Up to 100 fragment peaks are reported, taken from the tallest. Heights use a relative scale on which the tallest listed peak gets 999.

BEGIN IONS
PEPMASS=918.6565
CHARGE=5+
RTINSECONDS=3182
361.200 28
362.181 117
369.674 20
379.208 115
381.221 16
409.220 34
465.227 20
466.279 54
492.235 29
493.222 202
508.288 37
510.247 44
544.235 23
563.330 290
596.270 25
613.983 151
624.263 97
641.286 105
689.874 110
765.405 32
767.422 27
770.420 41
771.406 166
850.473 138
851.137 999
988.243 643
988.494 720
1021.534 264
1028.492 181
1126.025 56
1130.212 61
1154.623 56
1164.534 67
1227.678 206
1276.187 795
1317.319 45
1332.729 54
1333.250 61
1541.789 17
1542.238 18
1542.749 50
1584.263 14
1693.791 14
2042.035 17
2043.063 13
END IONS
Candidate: QHIMMPPPPLQHVPHEHYNQPHEDIRAPPAELSMAPPPPR [60%]
Matched peaks: 466.279 is y(4), 563.330 is y(5), 765.405 is y(7), 850.473 is y(16)^2, 1542.238 is y(27)^2, 1028.492 is y(27)^3, 379.208 is b(3), 510.247 is b(4), 641.286 is b(5), 369.674 is b(6)^2, 361.200 is b(3)-H2O, 362.181 is b(3)-NH3, 492.235 is b(4)-H2O, 493.222 is b(4)-NH3, 624.263 is b(5)-NH3, 1542.749 is y(27)^2 iso1

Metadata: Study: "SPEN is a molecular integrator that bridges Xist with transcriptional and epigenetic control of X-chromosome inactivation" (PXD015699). The biological material was derived from Mus musculus. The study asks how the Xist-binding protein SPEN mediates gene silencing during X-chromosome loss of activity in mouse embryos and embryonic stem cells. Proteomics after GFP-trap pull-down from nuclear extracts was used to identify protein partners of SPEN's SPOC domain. Sample details: material: nuclear extract; extract: GFP-trap immunoprecipitate. The digesting enzyme was trypsin. Data were collected with HCD fragmentation on Q Exactive HF-X.